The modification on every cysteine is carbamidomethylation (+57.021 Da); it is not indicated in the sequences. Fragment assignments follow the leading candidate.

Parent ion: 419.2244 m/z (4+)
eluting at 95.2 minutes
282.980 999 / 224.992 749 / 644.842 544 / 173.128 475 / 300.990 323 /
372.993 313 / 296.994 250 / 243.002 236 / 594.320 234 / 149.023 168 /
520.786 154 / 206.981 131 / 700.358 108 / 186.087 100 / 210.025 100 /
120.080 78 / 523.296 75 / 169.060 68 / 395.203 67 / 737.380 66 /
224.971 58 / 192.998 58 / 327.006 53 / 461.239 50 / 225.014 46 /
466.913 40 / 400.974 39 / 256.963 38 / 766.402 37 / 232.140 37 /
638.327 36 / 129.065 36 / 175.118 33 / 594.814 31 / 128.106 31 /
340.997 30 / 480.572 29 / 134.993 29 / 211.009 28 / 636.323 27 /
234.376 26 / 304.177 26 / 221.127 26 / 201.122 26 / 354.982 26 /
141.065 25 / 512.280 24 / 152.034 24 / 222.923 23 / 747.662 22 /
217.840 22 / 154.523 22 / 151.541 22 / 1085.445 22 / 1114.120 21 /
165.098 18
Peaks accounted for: 175.118 [y1 +R], 232.140 [y2 +G], 395.203 [y3 +Y], 523.296 [y4 +K], 638.327 [y5 +D], 520.786 [y8++ +FRV], 594.320 [y9++ +F], 644.842 [y10++ +T], 201.122 [b2 +SL], 636.323 [y10-NH3++], 700.358 [y11-NH3++], 173.128 [a2], 120.080 [Imm-F]
Proposed peptide: SLGQTFFRVDKYGR
Reliability: very strong
Next best: none found
Error: -0.0 ppm | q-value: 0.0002 | Precursor neutral mass: 1672.868 Da

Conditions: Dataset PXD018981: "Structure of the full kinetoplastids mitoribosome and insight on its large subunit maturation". Organisms in this study: Leishmania tarentolae and Trypanosoma cruzi cruzi. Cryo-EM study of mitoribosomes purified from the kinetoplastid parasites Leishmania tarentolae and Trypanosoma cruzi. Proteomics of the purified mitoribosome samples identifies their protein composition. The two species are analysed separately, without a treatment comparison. For digestion, trypsin was used. The experiment used Q Exactive as its mass spectrometer.